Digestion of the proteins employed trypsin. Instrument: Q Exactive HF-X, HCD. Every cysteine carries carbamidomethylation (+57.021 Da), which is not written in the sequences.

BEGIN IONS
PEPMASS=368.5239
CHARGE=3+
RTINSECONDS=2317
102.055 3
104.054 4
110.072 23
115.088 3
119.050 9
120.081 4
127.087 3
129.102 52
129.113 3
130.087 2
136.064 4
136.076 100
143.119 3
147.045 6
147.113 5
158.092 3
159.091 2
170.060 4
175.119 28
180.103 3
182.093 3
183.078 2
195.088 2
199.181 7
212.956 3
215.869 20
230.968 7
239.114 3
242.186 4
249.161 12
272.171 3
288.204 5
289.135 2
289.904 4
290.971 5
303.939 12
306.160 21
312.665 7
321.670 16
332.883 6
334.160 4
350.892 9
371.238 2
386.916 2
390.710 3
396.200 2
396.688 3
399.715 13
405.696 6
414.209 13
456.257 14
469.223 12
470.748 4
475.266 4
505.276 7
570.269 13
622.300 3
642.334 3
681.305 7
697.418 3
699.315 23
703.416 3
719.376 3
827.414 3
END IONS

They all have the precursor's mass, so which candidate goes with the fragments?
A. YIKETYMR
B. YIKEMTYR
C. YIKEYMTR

Option A: YIKETYMR. b and y ions that find a matching peak: 8 for A, 6 for B and 6 for C.

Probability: 99%
Fragment assignments:
175.12,y1 +R
306.16,y2 +M
469.22,y3 +Y
570.27,y4 +T
699.32,y5 +E
827.41,y6 +K
414.21,y6++
470.75,y7++ +I
158.09,y1-NH3
289.14,y2-NH3
681.31,y5-H2O
405.70,y6-NH3++
249.16,a2
242.19,internal-IK
102.06,imm(E)
104.05,imm(M)
129.11,imm(R)
136.08,imm(Y)